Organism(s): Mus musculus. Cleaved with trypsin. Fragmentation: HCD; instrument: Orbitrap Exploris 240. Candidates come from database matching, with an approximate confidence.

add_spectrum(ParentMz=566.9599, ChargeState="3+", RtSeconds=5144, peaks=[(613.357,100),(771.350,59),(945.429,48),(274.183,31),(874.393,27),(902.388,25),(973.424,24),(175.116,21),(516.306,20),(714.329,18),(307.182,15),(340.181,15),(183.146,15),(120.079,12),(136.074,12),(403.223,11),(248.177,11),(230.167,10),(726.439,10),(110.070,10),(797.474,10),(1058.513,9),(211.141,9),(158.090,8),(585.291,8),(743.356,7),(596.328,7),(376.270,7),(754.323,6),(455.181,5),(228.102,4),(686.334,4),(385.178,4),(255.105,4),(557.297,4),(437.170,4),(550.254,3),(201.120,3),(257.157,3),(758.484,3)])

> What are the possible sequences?
  [Acetyl]-ADRSLEGMALPLEVR - 99%

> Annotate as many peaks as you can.
158.09 y1-NH3; 175.12 y1; 183.15 LP-CO internal; 201.12 SL internal; 211.14 LP internal; 257.16 y2-NH3; 274.18 y2; 307.18 y5 2+; 340.18 PLE internal; 385.18 b3; 403.22 y3; 455.18 b4-NH3; 516.31 y4; 557.30 a5; 585.29 b5; 596.33 y5-NH3; 613.36 y5; 686.33 a6; 714.33 b6; 726.44 y6; 743.36 a7; 754.32 b7-NH3; 771.35 b7; 797.47 y7; 874.39 a8; 902.39 b8; 945.43 a9; 973.42 b9

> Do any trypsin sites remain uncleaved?
1 missed, following R3.

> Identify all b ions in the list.
b3, b5, b6, b7, b8 and b9.

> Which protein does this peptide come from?
Disco interacting protein 2 homolog C (Dip2c, E9PWR4), residues 2 to 16.